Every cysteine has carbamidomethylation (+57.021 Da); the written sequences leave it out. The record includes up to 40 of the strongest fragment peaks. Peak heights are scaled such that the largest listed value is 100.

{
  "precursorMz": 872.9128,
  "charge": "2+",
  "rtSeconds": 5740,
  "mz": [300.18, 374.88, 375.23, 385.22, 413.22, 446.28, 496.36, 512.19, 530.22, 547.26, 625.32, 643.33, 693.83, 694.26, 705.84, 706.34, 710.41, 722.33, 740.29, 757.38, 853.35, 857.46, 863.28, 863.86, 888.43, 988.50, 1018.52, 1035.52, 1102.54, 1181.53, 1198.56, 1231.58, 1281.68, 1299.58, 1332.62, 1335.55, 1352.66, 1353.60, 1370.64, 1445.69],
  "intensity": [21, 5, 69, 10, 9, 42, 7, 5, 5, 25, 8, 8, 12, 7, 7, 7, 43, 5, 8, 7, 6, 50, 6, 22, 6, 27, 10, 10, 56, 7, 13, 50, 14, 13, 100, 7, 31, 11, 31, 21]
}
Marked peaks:
375.23 y3 +PMK
446.28 y4 +A
547.26 y5 +T
710.41 y6 +Y
857.46 y7 +F
988.50 y8 +M
1102.54 y9 +N
1231.58 y10 +E
1332.62 y11 +T
1445.69 y12 +I
300.18 b3 +IGE
413.22 b4 +I
643.33 b6 +TE
757.38 b7 +N
888.43 b8 +M
1035.52 b9 +F
1198.56 b10 +Y
1299.58 b11 +T
1370.64 b12 +A
530.22 y5-17
496.36 b5-18
625.32 b6-18
740.29 b7-17
1018.52 b9-17
1181.53 b10-17
1281.68 b11-18
1352.66 b12-18
385.22 a4
863.86 parent-18(2+)
Putative peptide: IGEITENMFYTAPMK
Certainty: very strong, 99%
Chemical formula: C78H121N17O24S2
Calculated monoisotopic mass: 1743.8212 Da
Precursor mass error: -5.8 ppm
Backbone bonds with an ion: 10 of 14
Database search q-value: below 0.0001
Protein: Uncharacterized protein (AB1Y20_020492, A0AB34JZH5)
Species: Prymnesium parvum
Neutral mass: 1743.811 Da

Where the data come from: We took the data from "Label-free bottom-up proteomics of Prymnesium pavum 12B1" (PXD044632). Species: Prymnesium parvum. The sample: strain: 12B1; material: lyophilized cell pellet; extract: tryptic peptides (urea/SDS lysate). Proteins were subjected to digestion with trypsin. The spectra come from Orbitrap Fusion, and fragmentation was by CID. Low-resolution MS/MS; allow 0.5 m/z on fragment masses.